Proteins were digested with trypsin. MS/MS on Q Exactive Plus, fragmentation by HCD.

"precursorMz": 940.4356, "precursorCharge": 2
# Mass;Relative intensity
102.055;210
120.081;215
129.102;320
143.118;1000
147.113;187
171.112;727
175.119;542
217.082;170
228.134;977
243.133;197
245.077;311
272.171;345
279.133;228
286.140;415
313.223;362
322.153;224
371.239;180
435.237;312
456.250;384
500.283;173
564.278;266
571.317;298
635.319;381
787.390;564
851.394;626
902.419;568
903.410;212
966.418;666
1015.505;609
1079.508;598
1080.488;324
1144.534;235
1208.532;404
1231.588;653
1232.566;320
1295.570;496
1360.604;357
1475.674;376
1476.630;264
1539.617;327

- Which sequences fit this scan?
  - GIGLDESELDSEAELM[+15.9949]R (prob. 0.99)

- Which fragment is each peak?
  175.119	y1
322.153	y2
435.237	y3
564.278	y4
635.319	y5
851.394	y7
966.418	y8
1079.508	y9
1208.532	y10
1295.570	y11
171.112	b2
228.134	b3
456.250	b5
371.239	y3-CH4SO
500.283	y4-CH4SO
571.317	y5-CH4SO
787.390	y7-CH4SO
902.419	y8-CH4SO
1015.505	y9-CH4SO
903.410	y16-NH3^2+
143.118	a2
217.082	internal ES
243.133	internal EL
245.077	internal DE
286.140	internal GLD
102.055	immonium E

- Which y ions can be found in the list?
  y1, y2, y3, y4, y5, y7, y8, y9, y10 and y11.

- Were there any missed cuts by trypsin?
  Zero missed sites.

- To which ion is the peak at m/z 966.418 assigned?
  Ion y8 is the peak at m/z 966.418: the last 8 residues (DSEAELMR), charge 1+.

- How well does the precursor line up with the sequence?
  Against the calculated m/z of 940.4331, the error is +2.6 ppm.